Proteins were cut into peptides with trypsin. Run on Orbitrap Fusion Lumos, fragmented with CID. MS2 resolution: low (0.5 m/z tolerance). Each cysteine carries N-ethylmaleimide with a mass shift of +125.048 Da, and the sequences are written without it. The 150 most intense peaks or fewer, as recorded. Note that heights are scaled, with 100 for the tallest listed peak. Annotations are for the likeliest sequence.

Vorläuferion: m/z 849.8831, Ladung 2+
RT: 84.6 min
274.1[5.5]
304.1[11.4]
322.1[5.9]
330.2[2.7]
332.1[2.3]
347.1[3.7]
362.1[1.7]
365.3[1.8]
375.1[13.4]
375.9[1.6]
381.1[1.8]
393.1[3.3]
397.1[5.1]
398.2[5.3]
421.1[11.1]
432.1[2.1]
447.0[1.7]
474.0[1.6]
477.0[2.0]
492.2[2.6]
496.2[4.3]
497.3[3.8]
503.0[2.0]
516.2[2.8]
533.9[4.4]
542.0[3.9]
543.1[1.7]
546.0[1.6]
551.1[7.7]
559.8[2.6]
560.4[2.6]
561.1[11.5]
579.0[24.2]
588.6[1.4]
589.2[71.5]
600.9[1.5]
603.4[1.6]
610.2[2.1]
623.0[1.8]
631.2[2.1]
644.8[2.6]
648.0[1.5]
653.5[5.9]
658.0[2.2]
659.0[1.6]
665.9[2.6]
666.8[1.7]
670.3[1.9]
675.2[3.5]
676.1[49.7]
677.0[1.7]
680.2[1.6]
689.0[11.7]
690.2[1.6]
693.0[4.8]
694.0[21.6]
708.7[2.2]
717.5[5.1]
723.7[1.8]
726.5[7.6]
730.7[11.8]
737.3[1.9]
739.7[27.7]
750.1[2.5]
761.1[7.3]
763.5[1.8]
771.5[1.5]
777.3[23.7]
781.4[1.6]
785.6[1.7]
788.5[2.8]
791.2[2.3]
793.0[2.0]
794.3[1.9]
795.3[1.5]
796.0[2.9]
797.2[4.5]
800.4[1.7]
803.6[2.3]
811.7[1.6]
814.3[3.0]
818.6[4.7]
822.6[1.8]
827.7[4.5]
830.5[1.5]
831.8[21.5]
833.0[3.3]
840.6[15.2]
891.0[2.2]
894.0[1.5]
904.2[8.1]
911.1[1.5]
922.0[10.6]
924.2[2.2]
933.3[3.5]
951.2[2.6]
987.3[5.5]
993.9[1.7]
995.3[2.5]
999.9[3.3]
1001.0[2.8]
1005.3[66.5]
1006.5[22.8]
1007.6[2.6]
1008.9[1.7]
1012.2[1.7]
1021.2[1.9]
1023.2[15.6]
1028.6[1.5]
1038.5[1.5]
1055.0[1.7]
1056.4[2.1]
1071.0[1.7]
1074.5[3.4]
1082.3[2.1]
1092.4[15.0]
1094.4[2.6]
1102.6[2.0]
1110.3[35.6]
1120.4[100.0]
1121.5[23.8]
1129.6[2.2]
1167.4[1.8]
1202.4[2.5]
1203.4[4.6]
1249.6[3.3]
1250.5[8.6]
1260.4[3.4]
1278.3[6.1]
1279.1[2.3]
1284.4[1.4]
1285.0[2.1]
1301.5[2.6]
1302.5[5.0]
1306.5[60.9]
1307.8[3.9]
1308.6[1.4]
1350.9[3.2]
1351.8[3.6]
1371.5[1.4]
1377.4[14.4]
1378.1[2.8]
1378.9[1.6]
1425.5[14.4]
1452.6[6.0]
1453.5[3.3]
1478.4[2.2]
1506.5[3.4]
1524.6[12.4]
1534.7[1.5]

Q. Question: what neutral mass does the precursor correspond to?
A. 1697.752 Da [(m/z − 1.00728) × 2].

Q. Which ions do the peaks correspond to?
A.
274.1	y2
421.1	y3
492.2	y4
589.2	y5
777.3	y7
1005.3	y8
1120.4	y9
1306.5	y10
1377.4	y11
689.0	y11^2
1478.4	y12
739.7	y12^2
322.1	b3
393.1	b4
579.0	b5
694.0	b6
922.0	b7
1023.2	b8
1110.3	b9
1278.3	b11
1425.5	b12
1524.6	b13
987.3	y8-H2O
730.7	y12-H2O^2
304.1	b3-H2O
375.1	b4-H2O
561.1	b5-H2O
904.2	b7-H2O
1092.4	b9-H2O
1260.4	b11-H2O
1506.5	b13-H2O
551.1	a5
676.1	y6 or b6-H2O
840.6	precursor-H2O^2
1121.5	y9 iso1

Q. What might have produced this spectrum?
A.
* GYTAWDCTSPAFVR | very high

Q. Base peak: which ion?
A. Peak m/z 1120.4 -> y9: the last 9 residues (DCTSPAFVR), charge 1+.

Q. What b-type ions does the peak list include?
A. b3, b4, b5, b6, b7, b8, b9, b11, b12 and b13.